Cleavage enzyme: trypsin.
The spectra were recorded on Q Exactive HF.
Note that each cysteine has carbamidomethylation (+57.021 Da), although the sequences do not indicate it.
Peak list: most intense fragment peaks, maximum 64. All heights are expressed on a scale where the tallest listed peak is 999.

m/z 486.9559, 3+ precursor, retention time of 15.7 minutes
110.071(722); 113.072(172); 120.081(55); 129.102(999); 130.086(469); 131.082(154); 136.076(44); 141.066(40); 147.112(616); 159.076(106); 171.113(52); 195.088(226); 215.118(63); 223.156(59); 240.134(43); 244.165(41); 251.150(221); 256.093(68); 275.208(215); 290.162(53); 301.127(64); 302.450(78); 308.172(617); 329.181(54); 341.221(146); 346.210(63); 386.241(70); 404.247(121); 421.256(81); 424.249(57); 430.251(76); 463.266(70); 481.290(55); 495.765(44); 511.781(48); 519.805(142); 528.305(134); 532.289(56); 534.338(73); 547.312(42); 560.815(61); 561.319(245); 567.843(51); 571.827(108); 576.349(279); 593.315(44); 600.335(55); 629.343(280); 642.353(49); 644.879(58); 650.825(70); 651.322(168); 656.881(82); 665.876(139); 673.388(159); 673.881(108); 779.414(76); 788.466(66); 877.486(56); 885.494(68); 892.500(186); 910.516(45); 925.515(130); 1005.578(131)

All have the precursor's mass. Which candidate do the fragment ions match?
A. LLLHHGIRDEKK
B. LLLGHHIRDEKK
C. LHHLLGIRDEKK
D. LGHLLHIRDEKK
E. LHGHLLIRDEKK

(D)

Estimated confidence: 0.99
Assignments:
- 110.071: immonium H
- 129.102: y1-H2O
- 130.086: y1-NH3
- 147.112: y1
- 171.113: b2
- 195.088: internal GH
- 223.156: internal HL-CO
- 251.150: internal HL
- 275.208: y2
- 290.162: b3-H2O
- 308.172: b3
- 386.241: y3-H2O
- 404.247: y3
- 421.256: b4
- 430.251: y10+++
- 463.266: y7++
- 519.805: y8++
- 528.305: b9++
- 534.338: b5
- 567.843: y9-NH3++
- 576.349: y9++
- 644.879: y10++
- 656.881: b11++
- 673.388: y11++
- 788.466: y6
- 925.515: y7
Probable second peptide in the scan: GTDYHKQPWQAK, charge 3, m/z 486.91; its peaks: b2 159.076, y3 346.210, y4 532.289, y5 629.343, y7 885.494